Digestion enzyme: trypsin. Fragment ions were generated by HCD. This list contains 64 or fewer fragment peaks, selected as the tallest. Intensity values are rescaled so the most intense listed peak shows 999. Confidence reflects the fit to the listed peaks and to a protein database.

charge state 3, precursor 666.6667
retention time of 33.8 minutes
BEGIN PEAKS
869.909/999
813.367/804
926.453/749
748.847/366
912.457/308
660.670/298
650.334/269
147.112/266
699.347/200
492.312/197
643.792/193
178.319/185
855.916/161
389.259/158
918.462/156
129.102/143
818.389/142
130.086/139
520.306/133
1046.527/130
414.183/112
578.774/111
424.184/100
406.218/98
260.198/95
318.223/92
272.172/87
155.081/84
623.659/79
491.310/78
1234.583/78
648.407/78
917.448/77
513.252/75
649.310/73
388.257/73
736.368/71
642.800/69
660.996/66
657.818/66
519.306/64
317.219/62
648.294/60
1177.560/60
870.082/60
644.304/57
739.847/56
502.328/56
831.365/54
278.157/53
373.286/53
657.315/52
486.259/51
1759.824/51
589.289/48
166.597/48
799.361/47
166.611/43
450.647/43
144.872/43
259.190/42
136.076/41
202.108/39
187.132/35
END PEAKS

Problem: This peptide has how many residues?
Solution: It has 17 residues.

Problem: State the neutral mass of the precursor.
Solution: Mass (neutral) 1996.978 Da, computed as (m/z − 1.00728) × 3.

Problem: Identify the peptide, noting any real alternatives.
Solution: EQIRGDGERDQPDELIK - 99%

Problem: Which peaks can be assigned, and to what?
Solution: 129.10 y_1-H2O+; 130.09 y_1-NH3+; 147.11 y_1+; 260.20 y_2+; 373.29 y_3+; 502.33 y_4+; 578.77 b_10++; 623.66 y_16+++; 642.80 b_11++; 650.33 y_11++; 660.67 p-H2O+++; 661.00 p-NH3+++; 699.35 b_6+; 736.37 y_13++; 739.85 b_13-H2O++; 748.85 b_13++; 813.37 b_14++; 869.91 b_15++; 917.45 b_16-H2O++; 926.45 b_16++